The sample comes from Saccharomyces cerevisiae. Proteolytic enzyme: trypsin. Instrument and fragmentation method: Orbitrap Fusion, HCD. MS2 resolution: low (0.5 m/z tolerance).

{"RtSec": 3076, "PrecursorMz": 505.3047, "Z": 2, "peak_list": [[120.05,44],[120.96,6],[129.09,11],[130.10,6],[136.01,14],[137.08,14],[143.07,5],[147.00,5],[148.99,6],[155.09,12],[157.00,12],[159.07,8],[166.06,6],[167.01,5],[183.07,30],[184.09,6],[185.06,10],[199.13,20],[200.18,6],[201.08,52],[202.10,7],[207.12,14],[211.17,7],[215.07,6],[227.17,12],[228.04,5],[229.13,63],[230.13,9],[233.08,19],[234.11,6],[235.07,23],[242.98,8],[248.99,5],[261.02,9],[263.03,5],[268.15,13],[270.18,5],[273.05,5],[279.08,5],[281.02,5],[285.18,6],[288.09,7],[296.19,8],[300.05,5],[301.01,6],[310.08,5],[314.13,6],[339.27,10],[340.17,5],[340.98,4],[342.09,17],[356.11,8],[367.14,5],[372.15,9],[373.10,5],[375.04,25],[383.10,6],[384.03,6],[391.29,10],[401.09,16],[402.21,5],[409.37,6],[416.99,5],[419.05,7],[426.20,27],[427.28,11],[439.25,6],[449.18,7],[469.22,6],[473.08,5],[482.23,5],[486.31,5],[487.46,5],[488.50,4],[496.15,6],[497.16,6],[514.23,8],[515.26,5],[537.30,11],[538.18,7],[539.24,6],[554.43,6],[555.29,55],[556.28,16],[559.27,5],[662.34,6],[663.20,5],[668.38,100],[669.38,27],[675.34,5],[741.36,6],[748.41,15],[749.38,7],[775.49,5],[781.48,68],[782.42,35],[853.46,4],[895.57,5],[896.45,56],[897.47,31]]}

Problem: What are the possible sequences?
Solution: LDIIESALK(+8.01), probability 0.99

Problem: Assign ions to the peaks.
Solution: 137.08 is y1-H2O | 155.09 is y1 | 201.08 is a2 | 211.17 is b2-H2O | 229.13 is b2 | 268.15 is y2 | 314.13 is a3 | 339.27 is y3 | 342.09 is b3 | 391.29 is y7++ | 426.20 is y4 | 427.28 is y4 isotope | 537.30 is y5-H2O | 555.29 is y5 | 556.28 is y5 isotope | 668.38 is y6 | 669.38 is y6 isotope | 781.48 is y7 | 782.42 is y7 isotope | 896.45 is y8 | 897.47 is y8 isotope

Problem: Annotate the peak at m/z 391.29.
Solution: Peak m/z 391.29 -> y7++: the last 7 residues (IIESALK), charge 2+.

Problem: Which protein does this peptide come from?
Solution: 26S proteasome regulatory subunit RPN2 (RPN2, P32565), residues 163 to 171.

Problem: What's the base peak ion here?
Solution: The ion at m/z 668.38 is y6, corresponding to the last 6 residues (IESALK), charge 1+.

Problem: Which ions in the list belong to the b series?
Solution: b2 and b3.